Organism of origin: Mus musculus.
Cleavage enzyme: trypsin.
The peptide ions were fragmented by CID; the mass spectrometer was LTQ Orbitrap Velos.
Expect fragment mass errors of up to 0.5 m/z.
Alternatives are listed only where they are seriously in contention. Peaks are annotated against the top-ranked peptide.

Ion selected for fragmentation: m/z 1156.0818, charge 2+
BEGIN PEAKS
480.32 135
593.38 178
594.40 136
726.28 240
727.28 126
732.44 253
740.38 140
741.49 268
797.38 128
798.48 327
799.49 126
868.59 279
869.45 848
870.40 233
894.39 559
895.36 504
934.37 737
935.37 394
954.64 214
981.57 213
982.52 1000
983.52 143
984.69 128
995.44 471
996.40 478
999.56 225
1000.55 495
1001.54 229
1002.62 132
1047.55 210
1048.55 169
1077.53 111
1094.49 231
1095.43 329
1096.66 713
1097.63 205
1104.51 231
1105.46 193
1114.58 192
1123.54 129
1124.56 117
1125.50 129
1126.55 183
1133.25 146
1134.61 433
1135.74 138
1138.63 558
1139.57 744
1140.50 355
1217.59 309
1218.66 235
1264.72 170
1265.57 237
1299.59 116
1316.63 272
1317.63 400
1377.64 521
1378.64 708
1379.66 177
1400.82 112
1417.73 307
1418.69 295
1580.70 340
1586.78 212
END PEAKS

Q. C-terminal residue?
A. It is arginine (R).

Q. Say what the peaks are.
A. 934.37: b7, 894.39: y7, 1377.64: y12, 995.44: y8, 935.37: b7 isotope, 1217.59: b10, 1417.73: b12, 1418.69: b12 isotope, 1316.63: b11, 732.44: b5, 726.28: y5, 1218.66: b10 isotope, 1104.51: b9, 1094.49: y9, 1047.55: b8, 1105.46: b9 isotope, 1264.72: y11, 1048.55: b8 isotope, 797.38: y6, 727.28: y5 isotope, 1299.59: b11-NH3, 1077.53: y9-NH3

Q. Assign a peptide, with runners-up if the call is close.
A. (tmt)-SANTESDLGIVTPAPEC(nem)PR, probability 0.99

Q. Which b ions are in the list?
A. b5, b7, b8, b9, b10, b11 and b12.

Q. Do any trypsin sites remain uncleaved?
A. Zero missed sites.